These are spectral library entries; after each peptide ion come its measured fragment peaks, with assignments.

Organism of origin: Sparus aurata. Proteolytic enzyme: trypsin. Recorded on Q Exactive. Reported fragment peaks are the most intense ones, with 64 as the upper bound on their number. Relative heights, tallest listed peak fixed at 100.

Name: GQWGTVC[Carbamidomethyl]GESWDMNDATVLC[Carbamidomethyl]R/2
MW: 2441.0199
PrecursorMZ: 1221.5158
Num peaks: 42
175.118 23 y1
186.087 35 b2
189.639 12
196.554 14
201.594 15
230.929 13
256.896 11
283.035 13
297.694 11
327.145 17 WGT-H2O internal
335.149 44 y2
345.156 23 WGT internal
398.220 15
448.233 58 y3
530.233 13 b5
547.301 35 y4
584.282 12
586.185 14
586.229 15
594.265 25
611.292 38 b6-H2O
648.348 35 y5
717.211 11
718.377 12
719.386 57 y6
834.413 26 y7
941.022 13
948.458 21 y8
1079.496 52 y9
1194.520 49 y10
1380.599 33 y11
1467.631 74 y12
1596.672 23 y13
1653.695 62 y14
1752.046 13
1795.722 18 y15-H2O
1796.700 24 y15-NH3
1813.730 100 y15
1844.007 14
1912.776 20
2071.850 17
2410.212 14
Probability correct: 0.99

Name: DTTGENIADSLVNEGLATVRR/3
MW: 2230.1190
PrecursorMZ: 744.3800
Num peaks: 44
175.119 20 y1
187.072 9 GE internal
189.087 33 a2
190.784 8
191.789 10
196.560 10
197.337 8
199.071 28 b2-H2O
265.374 8
274.103 11 ADS internal
282.108 10
283.049 10
298.010 9
300.118 27 b3-H2O
357.140 10 b4-H2O
377.287 9
386.741 12 y7^2
392.219 9
411.714 8
448.330 8
549.312 10 y10-NH3^2
602.375 8 y5
619.435 9
657.878 92 y12^2
715.389 32 y13^2
750.910 100 y14^2
753.581 9
772.481 15 y7
807.451 34 y15^2
826.964 8
856.957 14
864.474 46 y16^2
928.997 15 y17^2
929.494 24 y17^2 13C
957.506 55 y18^2
958.494 35
959.476 13
998.535 26 y9-NH3
1008.030 31 y19^2
1272.599 10
1628.813 10
1684.645 10
1768.999 14
1810.651 12
Probability correct: 0.99

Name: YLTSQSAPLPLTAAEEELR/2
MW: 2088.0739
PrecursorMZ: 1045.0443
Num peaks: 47
144.408 4
144.809 3
146.927 4
163.970 3
168.064 4
169.043 3
171.075 3
183.622 4
186.076 5
196.550 5
197.963 4
204.086 14
205.788 4
215.139 5 LT internal
234.134 3
235.119 12
242.150 4
244.164 4
249.159 7 a2
260.196 4
277.154 8 b2
283.036 5
288.203 5 y2
290.639 4
327.757 4
373.275 5
378.203 4 b3
442.250 5
504.321 6
517.239 4
518.255 4
540.554 4
602.257 4
609.395 4
786.254 4
817.402 6 y7
872.678 4
918.451 5 y8
1035.989 6
1118.592 14
1128.590 34 y10
1291.536 4
1338.724 100 y12
1409.759 15 y13
1496.802 18 y14
1726.845 6
2081.876 5
Probability correct: 0.99